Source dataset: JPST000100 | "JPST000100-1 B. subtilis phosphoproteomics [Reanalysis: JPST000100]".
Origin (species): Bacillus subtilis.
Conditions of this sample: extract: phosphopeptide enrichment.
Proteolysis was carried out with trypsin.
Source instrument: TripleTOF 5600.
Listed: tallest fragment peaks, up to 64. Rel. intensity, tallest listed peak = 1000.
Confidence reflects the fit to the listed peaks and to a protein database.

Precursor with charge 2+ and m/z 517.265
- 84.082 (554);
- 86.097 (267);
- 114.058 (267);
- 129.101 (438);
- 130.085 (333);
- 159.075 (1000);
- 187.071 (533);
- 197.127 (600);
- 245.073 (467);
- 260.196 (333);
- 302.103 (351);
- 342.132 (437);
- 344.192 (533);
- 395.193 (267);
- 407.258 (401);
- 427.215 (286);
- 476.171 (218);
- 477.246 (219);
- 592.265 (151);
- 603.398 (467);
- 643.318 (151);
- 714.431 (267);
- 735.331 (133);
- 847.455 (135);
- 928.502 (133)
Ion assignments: y(2) at 260.196, y(3) at 407.258, y(5) at 603.398, y(7) at 847.455, b(2) at 187.071, b(3) at 302.103, y(1)-H2O at 129.101, y(1)-NH3 at 130.085, y(6)-H2O at 714.431, a(2) at 159.075, int PV at 197.127, imm K-NH3 at 84.082, imm L/I at 86.097
Best hit: DADEPVFIK
Posterior probability: 0.99
Competing matches: none found
Mods: none | Elemental formula: C47H72N10O16 | Calculated mass: 1032.5128 Da | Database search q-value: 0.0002 | Source protein: Uncharacterized protein YgxA (ygxA, Q04385) | Protein's organism: Bacillus subtilis | Observed mass: 1032.515 Da